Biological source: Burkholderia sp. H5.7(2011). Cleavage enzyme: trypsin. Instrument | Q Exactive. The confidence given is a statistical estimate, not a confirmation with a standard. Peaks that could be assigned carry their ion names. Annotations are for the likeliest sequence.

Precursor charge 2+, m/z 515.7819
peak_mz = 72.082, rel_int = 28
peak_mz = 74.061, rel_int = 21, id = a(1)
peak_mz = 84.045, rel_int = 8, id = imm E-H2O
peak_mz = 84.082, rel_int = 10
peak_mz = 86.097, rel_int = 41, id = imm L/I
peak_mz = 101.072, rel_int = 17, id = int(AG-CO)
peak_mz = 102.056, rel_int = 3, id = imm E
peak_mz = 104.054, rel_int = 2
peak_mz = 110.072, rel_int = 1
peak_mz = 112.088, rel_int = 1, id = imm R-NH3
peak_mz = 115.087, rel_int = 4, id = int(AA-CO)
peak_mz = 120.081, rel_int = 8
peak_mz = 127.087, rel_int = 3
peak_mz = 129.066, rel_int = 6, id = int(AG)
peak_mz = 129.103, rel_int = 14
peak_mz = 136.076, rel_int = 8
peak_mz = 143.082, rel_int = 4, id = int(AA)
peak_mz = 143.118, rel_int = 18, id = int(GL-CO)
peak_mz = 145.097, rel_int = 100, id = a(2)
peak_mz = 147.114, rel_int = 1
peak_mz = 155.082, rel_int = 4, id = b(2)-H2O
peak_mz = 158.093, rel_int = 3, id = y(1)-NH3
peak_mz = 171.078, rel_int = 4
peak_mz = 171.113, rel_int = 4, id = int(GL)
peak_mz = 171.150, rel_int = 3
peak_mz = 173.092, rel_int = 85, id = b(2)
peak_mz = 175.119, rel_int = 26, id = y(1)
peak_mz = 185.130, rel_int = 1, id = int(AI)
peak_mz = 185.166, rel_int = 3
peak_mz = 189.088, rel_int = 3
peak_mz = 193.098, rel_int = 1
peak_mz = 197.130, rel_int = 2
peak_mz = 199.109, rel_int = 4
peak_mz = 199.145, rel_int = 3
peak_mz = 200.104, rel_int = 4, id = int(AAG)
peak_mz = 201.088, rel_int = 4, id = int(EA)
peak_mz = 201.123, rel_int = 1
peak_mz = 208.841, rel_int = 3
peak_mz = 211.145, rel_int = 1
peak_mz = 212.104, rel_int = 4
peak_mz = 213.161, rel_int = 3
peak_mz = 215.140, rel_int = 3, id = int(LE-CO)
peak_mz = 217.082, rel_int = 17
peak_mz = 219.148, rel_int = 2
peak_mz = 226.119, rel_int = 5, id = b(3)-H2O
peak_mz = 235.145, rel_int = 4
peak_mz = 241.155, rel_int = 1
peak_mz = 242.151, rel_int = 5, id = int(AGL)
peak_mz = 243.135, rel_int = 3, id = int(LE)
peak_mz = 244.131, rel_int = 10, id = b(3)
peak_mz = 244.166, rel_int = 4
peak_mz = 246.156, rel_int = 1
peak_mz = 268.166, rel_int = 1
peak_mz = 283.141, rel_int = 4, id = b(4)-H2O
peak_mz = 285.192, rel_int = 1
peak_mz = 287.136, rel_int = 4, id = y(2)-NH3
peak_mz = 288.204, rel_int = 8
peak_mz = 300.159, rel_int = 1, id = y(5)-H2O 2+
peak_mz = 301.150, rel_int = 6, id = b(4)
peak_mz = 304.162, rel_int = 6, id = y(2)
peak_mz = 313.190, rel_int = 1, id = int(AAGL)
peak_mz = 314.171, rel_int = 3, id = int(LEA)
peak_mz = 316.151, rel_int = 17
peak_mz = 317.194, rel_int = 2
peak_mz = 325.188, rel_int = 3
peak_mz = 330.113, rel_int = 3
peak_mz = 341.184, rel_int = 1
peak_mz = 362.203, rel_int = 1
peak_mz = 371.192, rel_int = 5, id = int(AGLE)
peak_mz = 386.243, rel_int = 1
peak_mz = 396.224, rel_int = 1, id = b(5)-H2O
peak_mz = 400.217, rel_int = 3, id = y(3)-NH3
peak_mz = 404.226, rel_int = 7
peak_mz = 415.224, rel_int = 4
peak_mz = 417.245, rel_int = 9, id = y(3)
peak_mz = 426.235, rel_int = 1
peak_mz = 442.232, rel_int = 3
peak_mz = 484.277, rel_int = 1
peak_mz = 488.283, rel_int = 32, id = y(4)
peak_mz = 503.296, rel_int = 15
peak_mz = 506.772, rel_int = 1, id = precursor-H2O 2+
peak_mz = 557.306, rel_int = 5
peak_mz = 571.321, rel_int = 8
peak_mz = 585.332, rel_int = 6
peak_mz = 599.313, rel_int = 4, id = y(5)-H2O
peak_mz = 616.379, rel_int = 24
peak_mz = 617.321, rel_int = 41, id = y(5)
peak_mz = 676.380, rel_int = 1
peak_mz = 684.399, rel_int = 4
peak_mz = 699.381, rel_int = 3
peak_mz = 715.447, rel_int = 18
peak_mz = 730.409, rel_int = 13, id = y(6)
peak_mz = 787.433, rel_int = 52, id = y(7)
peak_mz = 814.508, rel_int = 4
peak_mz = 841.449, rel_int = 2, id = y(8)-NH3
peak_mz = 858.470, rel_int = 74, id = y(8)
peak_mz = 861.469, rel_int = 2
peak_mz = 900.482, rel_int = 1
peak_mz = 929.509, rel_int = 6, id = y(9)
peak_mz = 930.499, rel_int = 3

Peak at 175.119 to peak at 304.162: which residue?
Gap of 129.043 observed, consistent with residue mass 129.043 for glutamate (E).

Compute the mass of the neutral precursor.
1029.549 Da, which is the difference m/z − 1.00728 multiplied by 2.

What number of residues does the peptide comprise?
10 residues long.

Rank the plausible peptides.
TAAGLEAIER
Match confidence: 99%
Likely co-fragmented peptide: TDVVIVSAAR [z=2] - 217.082 is b(2), 246.156 is y(2), 316.151 is b(3), 317.194 is y(3), 404.226 is y(4), 503.296 is y(5), 616.379 is y(6), 715.447 is y(7)